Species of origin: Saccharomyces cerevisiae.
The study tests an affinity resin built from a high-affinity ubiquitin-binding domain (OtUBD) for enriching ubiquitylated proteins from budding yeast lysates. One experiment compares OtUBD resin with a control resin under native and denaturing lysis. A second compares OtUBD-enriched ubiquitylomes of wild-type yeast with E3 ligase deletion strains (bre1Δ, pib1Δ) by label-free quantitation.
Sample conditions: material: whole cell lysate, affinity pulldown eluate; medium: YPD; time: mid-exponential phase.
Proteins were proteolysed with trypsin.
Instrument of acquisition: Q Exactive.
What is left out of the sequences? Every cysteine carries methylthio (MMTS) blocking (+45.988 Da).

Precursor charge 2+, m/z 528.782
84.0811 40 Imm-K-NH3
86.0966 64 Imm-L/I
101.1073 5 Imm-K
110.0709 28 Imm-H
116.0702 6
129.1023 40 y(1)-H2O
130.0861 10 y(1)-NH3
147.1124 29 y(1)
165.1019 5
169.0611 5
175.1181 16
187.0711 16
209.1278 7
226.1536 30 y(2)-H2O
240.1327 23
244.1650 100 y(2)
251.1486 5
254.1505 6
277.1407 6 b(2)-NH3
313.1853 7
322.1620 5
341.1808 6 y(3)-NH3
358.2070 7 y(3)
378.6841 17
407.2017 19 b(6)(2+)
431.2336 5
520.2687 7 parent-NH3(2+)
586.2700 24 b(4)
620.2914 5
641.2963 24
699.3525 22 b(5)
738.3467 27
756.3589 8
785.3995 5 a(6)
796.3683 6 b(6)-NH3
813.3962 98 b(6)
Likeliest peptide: HRYEINPK
Conf.: almost certain
Elemental formula: C47H73N15O13; Calculated monoisotopic mass: 1055.5512 Da; Neutral mass: 1055.549 Da